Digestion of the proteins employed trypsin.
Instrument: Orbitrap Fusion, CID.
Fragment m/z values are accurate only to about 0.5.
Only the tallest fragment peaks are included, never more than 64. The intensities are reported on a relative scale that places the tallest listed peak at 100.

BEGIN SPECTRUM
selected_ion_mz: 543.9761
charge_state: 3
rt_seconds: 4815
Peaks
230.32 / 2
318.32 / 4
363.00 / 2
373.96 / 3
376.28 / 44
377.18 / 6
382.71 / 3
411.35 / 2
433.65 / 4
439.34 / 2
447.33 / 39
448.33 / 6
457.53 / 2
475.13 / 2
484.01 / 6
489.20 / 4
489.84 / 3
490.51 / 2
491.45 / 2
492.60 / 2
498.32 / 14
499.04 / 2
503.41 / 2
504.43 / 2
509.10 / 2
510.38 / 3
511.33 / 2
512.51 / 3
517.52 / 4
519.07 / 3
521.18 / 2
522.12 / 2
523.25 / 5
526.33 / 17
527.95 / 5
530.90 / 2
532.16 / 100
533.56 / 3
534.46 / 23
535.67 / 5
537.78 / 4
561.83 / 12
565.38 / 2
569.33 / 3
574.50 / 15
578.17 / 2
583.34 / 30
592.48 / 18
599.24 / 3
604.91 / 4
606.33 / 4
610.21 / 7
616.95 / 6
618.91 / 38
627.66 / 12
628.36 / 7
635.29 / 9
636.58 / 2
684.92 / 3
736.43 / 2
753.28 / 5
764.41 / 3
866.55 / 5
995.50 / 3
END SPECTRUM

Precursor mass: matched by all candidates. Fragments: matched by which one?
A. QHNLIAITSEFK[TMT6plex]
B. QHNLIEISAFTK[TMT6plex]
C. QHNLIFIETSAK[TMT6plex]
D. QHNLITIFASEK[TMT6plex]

Select C (QHNLIFIETSAK[TMT6plex]). Matches (b and y ions) = 7 for A, 7 for B, 18 for C and 7 for D.

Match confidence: almost certain, 99%
Peak assignments: y1 at 376.28 | y2 at 447.33 | b11-H2O(2+) at 618.91 | b10-H2O(2+) at 583.34 | y3 at 534.46 | b10(2+) at 592.48 | b8(2+) at 498.32 | b11(2+) at 627.66 | y4 at 635.29 | y2+i at 448.33 | b6 at 753.28 | b7 at 866.55 | b5 at 606.33 | y8(2+) at 569.33 | y5 at 764.41 | b8 at 995.50